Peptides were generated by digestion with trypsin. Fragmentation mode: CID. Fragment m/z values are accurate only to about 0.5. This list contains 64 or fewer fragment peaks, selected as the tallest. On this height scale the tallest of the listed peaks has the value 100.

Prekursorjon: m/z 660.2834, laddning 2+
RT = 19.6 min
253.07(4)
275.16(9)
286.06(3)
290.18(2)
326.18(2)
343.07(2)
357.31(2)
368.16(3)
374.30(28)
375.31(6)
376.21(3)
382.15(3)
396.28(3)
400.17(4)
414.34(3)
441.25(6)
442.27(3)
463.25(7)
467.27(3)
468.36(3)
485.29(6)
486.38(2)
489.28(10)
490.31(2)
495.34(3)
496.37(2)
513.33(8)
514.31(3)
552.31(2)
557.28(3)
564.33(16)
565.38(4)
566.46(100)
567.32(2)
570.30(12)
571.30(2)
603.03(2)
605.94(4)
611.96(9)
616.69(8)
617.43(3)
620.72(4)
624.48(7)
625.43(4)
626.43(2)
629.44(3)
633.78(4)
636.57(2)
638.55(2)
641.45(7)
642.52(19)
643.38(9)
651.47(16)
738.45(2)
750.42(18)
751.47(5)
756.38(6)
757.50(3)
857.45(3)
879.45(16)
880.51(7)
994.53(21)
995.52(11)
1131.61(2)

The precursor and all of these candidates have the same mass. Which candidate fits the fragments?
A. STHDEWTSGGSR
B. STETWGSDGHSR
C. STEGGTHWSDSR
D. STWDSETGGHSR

A = STHDEWTSGGSR. b and y ions with a match: 15 for A, 4 for B, 4 for C and 6 for D.

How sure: high, 99%
Annotation: b3 326.18 | b4 441.25 | y5 463.25 | b5-H2O 552.31 | y6 564.33 | y6 isotope 565.38 | y10^2+ 566.46 | b5 570.30 | b5 isotope 571.30 | precursor-H2O^2+ 651.47 | b6-H2O 738.45 | y7 750.42 | y7 isotope 751.47 | b6 756.38 | b6 isotope 757.50 | b7 857.45 | y8 879.45 | y8 isotope 880.51 | y9 994.53 | y9 isotope 995.52